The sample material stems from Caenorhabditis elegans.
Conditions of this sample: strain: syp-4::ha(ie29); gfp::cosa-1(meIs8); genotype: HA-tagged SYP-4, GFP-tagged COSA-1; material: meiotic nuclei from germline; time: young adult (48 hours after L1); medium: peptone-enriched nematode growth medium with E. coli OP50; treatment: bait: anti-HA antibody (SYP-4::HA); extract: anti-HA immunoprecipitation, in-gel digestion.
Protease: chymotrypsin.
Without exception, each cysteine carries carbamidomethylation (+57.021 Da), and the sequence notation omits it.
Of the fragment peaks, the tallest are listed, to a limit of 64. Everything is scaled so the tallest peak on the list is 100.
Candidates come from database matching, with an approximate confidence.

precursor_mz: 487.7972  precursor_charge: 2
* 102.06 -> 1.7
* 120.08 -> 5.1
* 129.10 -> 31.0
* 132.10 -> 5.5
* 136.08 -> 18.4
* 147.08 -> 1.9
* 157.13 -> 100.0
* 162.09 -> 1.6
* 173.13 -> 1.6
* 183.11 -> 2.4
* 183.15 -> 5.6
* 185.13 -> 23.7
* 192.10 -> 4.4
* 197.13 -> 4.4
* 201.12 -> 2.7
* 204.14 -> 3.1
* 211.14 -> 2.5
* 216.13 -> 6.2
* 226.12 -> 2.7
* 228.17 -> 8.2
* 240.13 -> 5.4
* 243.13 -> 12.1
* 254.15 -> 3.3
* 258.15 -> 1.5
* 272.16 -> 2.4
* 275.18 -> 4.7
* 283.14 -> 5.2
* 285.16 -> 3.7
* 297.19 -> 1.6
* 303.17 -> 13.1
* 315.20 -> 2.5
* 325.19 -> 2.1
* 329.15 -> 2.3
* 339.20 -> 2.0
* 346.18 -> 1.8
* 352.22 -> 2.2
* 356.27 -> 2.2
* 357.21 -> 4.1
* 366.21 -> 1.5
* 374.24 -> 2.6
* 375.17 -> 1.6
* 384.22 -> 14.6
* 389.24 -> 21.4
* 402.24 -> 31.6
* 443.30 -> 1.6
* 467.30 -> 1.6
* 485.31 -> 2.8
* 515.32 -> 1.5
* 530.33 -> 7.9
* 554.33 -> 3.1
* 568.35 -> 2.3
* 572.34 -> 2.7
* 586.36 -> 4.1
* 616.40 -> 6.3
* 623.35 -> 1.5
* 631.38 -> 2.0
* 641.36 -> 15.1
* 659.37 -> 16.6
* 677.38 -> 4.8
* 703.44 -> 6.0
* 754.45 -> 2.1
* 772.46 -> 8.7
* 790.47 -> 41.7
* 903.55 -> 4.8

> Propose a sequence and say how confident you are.
AISSKVKEL
Confidence: high, 99%
Alternative assignments: nothing close

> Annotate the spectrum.
132.10 (y1) | 389.24 (y3) | 616.40 (y5) | 703.44 (y6) | 352.22 (y6 2+) | 790.47 (y7) | 903.55 (y8) | 185.13 (b2) | 272.16 (b3) | 586.36 (b6) | 243.13 (y2-H2O) | 772.46 (y7-H2O) | 254.15 (b3-H2O) | 568.35 (b6-H2O) | 157.13 (a2) | 173.13 (internal-IS-CO) | 183.11 (internal-IS-H2O) | 201.12 (internal-IS) | 216.13 (internal-SK) | 228.17 (internal-KV) | 240.13 (internal-KE-H2O) | 258.15 (internal-KE) | 285.16 (internal-SSK-H2O) | 297.19 (internal-SKV-H2O) | 303.17 (internal-SSK) | 315.20 (internal-SKV) | 356.27 (internal-KVK) | 357.21 (internal-VKE) | 402.24 (internal-SSKV) | 443.30 (internal-SKVK) | 485.31 (internal-KVKE) | 102.06 (Imm-E)

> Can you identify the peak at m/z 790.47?
What appears at m/z 790.47 is y7, namely the last 7 residues (SSKVKEL), charge 1+.

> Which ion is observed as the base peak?
m/z 157.13 represents a2, namely the first 2 residues (AI), charge 1+, minus CO.

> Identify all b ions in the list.
b2, b3 and b6.

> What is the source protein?
2-oxoacid dehydrogenase acyltransferase catalytic domain-containing protein (dlat-2, O45279), residues 212 to 220.